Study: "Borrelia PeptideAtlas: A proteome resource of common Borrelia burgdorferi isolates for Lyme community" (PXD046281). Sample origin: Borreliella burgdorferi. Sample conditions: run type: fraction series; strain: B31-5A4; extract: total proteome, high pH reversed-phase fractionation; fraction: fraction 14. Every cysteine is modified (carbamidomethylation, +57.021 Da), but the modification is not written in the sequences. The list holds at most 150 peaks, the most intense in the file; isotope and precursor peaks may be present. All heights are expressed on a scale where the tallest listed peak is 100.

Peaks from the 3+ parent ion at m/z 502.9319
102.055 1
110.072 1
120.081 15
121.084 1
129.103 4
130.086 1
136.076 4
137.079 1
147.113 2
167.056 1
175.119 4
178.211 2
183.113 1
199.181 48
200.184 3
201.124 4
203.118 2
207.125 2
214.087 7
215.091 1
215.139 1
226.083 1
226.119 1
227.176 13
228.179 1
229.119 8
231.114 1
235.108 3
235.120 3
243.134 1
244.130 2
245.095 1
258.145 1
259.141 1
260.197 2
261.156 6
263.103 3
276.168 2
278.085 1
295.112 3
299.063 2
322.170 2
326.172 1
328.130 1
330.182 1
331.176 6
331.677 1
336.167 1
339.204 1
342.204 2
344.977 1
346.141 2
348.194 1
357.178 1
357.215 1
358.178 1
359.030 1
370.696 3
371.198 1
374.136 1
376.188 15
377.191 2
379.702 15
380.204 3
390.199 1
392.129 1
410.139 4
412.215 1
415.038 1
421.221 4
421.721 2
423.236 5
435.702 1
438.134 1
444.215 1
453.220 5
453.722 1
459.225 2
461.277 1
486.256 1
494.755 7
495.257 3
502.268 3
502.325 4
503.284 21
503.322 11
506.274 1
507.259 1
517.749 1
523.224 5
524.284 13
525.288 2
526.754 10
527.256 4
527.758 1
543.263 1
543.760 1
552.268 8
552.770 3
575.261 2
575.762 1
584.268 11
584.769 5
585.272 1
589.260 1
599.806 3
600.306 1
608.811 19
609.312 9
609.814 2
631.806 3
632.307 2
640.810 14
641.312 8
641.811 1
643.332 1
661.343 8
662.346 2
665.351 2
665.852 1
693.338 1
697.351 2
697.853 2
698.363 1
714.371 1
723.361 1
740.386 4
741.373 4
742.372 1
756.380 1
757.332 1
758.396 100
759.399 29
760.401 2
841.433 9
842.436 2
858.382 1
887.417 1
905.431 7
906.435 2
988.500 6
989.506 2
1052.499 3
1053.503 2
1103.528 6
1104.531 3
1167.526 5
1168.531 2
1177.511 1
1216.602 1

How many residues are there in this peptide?
Its length is 12 residues.

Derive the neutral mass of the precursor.
Mass (neutral) 1505.774 Da, computed as (m/z − 1.00728) × 3.

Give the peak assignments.
ion	m/z
y1	175.119
y2	276.168
y3	423.236
y4	524.284
y5	661.343
y5^2	331.176
y6	758.396
y6^2	379.702
y7	905.431
y7^2	453.220
y8	1052.499
y8^2	526.754
y9	1167.526
y9^2	584.268
y10^2	640.810
y11^2	697.351
b2	227.176
y2-NH3	259.141
y3-H2O^2	203.118
y4-H2O	506.274
y4-NH3	507.259
y5-H2O	643.332
y5-H2O^2	322.170
y6-H2O	740.386
y6-NH3	741.373
y6-H2O^2	370.696
y7-CH4SO	841.433
y7-H2O	887.417
y7-CH4SO^2	421.221
y7-H2O^2	444.215
y8-CH4SO	988.500
y8-CH4SO^2	494.755
y8-H2O^2	517.749
y9-CH4SO	1103.528
y9-CH4SO^2	552.268
y9-H2O^2	575.261
y10-CH4SO	1216.602
y10-CH4SO^2	608.811
y10-H2O^2	631.806
y11-CH4SO^2	665.351
a2	199.181
internal-LD-CO	201.124
internal-PH-CO	207.125
internal-LD	229.119
internal-DF-CO	235.108
internal-PH	235.120
internal-M(ox)P	245.095
internal-DF	263.103
internal-FM(ox)	295.112
internal-PHT	336.167
internal-ILD	342.204
internal-LDF	376.188
internal-DFM(ox)	410.139
internal-LDFM(ox)	523.224
imm(H)	110.072
imm(F)	120.081
imm(F) 13C	121.084
a2 13C	200.184
b2 13C	228.179
y5^2 13C	331.677
y6-H2O^2 13C	371.198
internal-LDF 13C	377.191
y6^2 13C	380.204
y7-CH4SO^2 13C	421.721
y7^2 13C	453.722
y8-CH4SO^2 13C	495.257
y4 13C	525.288
y8^2 13C	527.256
y8^2 13C2	527.758
y9-CH4SO^2 13C	552.770
y9-H2O^2 13C	575.762
y9^2 13C	584.769
y9^2 13C2	585.272
y10-CH4SO^2 13C	609.312
y10-CH4SO^2 13C2	609.814
y10-H2O^2 13C	632.307
y10^2 13C	641.312
y10^2 13C2	641.811
y5 13C	662.346
y11-CH4SO^2 13C	665.852
y11^2 13C	697.853
y11^2 13C2	698.363
y6-NH3 13C	742.372
y6 13C	759.399
y6 13C2	760.401
y7-CH4SO 13C	842.436
y7 13C	906.435
y8-CH4SO 13C	989.506
y8 13C	1053.503
y9-CH4SO 13C	1104.531
y9 13C	1168.531

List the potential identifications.
  IILDFM(ox)PHTFTR: 99%

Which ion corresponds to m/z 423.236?
m/z 423.236 is labelled y3, which refers to the last 3 residues (FTR), charge 1+.

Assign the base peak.
The peak at m/z 758.396 is y6: the last 6 residues (PHTFTR), charge 1+.

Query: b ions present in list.
b2.

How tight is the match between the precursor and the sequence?
theoretical_mz=502.9306; error=+2.5 ppm.